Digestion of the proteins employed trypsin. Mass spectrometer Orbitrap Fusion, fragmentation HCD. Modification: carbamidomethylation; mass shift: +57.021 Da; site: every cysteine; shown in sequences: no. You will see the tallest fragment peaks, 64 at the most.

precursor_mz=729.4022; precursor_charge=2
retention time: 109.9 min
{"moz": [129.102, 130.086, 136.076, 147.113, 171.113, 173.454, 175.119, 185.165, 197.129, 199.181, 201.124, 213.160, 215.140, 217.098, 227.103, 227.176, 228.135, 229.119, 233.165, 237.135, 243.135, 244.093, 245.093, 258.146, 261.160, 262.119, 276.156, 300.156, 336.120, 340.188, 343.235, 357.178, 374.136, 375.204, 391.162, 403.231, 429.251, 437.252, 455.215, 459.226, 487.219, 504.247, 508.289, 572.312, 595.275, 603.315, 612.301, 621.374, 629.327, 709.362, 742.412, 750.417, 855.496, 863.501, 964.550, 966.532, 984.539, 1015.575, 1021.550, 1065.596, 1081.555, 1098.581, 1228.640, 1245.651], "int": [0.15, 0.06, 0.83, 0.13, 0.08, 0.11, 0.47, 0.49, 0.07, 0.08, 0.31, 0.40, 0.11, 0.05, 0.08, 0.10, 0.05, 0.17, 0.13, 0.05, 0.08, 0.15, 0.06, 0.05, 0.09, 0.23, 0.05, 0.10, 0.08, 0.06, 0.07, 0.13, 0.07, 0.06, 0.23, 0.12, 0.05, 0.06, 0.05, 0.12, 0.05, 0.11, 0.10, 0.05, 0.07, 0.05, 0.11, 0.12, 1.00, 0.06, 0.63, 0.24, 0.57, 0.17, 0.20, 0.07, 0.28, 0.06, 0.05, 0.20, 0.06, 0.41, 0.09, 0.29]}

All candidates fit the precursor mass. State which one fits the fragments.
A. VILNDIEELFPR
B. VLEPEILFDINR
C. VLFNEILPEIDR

Answer: C
A count of matched b and y ions gives 3 for A, 3 for B and 10 for C.

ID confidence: high, 99%
What each peak is:
629.327: y5
742.412: y6
855.496: y7
185.165: a2
175.119: y1
1098.581: y9
213.160: b2
201.124: internal ID-CO
1245.651: y10
984.539: y8
262.119: internal FN
391.162: internal FNE
229.119: internal ID
244.093: internal NE
233.165: internal LF-CO
357.178: internal NEI
403.231: y3
504.247: internal LFNE
215.140: internal EI-CO
612.301: y5-NH3
227.176: internal IL
261.160: internal LF
243.135: internal EI
199.181: internal IL-CO
227.103: internal PE
966.532: y8-H2O
1081.555: y9-NH3
340.188: internal LPE
375.204: internal LFN
603.315: b5
455.215: internal PEID